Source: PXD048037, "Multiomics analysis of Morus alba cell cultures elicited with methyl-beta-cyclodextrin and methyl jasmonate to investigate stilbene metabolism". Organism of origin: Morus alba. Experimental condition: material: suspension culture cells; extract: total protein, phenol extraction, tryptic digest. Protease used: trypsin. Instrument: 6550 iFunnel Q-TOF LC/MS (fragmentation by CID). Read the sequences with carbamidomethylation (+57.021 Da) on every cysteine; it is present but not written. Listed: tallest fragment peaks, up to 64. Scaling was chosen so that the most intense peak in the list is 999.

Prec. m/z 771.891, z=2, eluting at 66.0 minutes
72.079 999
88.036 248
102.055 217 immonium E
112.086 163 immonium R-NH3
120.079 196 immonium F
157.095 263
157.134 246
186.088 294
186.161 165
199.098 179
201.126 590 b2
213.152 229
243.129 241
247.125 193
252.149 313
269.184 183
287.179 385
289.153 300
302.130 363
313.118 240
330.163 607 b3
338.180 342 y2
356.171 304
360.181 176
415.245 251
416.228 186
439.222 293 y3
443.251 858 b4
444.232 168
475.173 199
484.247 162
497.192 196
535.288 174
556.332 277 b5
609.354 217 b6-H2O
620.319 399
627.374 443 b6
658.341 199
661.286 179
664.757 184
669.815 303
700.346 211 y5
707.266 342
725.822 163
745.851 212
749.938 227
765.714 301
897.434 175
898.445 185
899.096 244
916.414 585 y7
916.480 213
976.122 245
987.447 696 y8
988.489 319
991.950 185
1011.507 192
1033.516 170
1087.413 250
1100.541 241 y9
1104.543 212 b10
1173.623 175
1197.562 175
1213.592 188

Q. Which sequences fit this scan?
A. SLELIASENFTYR 99%

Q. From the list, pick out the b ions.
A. b2, b3, b4, b5, b6 and b10.

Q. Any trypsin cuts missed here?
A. Missed sites: 0.

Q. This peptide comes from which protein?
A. Serine hydroxymethyltransferase (L484_004124, W9SNS7, Morus notabilis), residues 92 to 104.